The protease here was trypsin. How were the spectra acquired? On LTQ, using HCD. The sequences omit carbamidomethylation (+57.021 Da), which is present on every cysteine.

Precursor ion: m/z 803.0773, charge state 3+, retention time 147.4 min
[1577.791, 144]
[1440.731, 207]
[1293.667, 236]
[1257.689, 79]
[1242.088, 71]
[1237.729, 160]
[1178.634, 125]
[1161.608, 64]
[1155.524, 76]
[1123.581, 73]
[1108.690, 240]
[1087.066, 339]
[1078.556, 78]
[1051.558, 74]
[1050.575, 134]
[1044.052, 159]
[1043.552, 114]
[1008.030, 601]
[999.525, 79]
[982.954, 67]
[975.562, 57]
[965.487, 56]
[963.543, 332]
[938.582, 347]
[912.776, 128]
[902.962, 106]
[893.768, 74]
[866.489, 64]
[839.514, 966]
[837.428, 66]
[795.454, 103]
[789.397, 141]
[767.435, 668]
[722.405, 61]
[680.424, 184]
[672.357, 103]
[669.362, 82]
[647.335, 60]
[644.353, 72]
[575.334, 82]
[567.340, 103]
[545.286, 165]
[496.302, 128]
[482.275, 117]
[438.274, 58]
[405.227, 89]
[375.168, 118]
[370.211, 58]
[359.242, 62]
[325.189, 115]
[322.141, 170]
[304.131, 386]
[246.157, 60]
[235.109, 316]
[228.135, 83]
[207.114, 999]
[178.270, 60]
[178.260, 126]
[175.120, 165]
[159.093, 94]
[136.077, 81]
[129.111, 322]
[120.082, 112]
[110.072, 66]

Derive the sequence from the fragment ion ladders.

In neutral form, the 3+ precursor at m/z 803.0773 has a mass of 2406.210 Da.

From a start of water plus a proton (19.018), the y ions read from the C-terminal end:
y1 175.120: +156.102 = R
y2 246.157: +71.037 = A
y3 359.242: +113.085 = L/I
y4 496.302: +137.060 = H
y5 567.340: +71.038 = A
y6 680.424: +113.084 = L/I
y7 795.454: +115.030 = D
y8 866.489: +71.035 = A
y9 963.543: +97.054 = P
y10 1050.575: +87.032 = S
y11 1178.634: +128.059 = Q
y12 1293.667: +115.033 = D
y13 1440.731: +147.064 = F
y14 1577.791: +137.060 = H
Remaining mass between the last y ion and MH+: 829.43 = an open gap

Starting from a proton (1.007), the b series reads from the N-terminus:
b2 235.109: +234.102 = perhaps A + Y, or F + S, or H + P (order unknown)
b3 322.141: +87.032 = S

b 322.141 plus y 1577.791 differs from the neutral mass plus two protons by 508.29 = an open gap

These singly charged ions give only part of the sequence: [234.102 Da]S[508.29 Da]HFDQSPADLAHLAR. Any L could be I.

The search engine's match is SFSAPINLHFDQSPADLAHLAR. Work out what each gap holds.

234.102 = SF (calculated 234.100)
508.29 = APINL (calculated 508.301)
Its calculated mass is 2406.208 Da, and the precursor gives 2406.210.

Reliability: 99%
Interpreted peaks: H immonium at 110.072, F immonium at 120.082, y1 at 175.120, a2 at 207.114, int IN at 228.135, b2 at 235.109, y2 at 246.157, b3-H2O at 304.131, b3 at 322.141, int PIN at 325.189, y3 at 359.242, b4-H2O at 375.168, int PINL at 438.274, y9(2+) at 482.275, y4 at 496.302, y5 at 567.340, int PINLH at 575.334, y12(2+) at 647.335, y6 at 680.424, int PINLHF at 722.405, y14(2+) at 789.397, y7 at 795.454, y15-NH3(2+) at 837.428, y8 at 866.489, y16(2+) at 902.962, y9 at 963.543, y18-NH3(2+) at 999.525, y18(2+) at 1008.030, y19(2+) at 1043.552, y19(2+) 13C at 1044.052, y10 at 1050.575, y20-NH3(2+) at 1078.556, y20(2+) at 1087.066, y11-NH3 at 1161.608, y11 at 1178.634, y12 at 1293.667, y13 at 1440.731, y14 at 1577.791